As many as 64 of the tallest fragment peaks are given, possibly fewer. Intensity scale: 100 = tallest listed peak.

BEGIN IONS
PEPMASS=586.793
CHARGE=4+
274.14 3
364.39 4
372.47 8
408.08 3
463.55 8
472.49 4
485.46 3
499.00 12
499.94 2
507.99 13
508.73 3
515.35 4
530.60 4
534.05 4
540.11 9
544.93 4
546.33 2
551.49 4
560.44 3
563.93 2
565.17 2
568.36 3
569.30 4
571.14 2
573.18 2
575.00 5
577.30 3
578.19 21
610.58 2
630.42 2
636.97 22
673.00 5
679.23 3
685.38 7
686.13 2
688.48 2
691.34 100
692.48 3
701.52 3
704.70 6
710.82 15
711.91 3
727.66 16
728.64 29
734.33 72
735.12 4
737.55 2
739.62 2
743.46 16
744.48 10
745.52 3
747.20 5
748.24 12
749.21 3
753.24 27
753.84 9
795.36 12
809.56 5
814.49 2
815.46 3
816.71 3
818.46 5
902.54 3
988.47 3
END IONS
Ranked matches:
1. SGEYYLHQFLHNQPDLNLR (0.99)
Modified residues: none
Calculated monoisotopic mass: 2343.1396 Da
Matched intensity: 47%
Backbone bonds with an ion: 8 of 18
Residues whose order the peaks leave open: Y5-H7, Q8-Q13, L16-R19
Annotation: {"274.14": "b(3)", "499.00": "y(12)(3+)", "515.35": "y(4)", "540.11": "b(13)(3+)", "630.42": "y(5)", "636.97": "y(15)(3+)", "691.34": "y(16)(3+)", "734.33": "y(17)(3+)", "748.24": "y(12)(2+)", "753.24": "y(18)(3+)"}

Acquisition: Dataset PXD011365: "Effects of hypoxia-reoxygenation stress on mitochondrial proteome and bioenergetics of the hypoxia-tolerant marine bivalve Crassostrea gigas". Biological source: Magallana gigas. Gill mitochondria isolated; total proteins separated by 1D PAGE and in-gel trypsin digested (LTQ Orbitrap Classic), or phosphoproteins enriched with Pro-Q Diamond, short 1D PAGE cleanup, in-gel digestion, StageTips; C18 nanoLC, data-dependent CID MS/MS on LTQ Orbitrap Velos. The protein sample was treated with trypsin for digestion. Fragment tolerance: 0.5 m/z.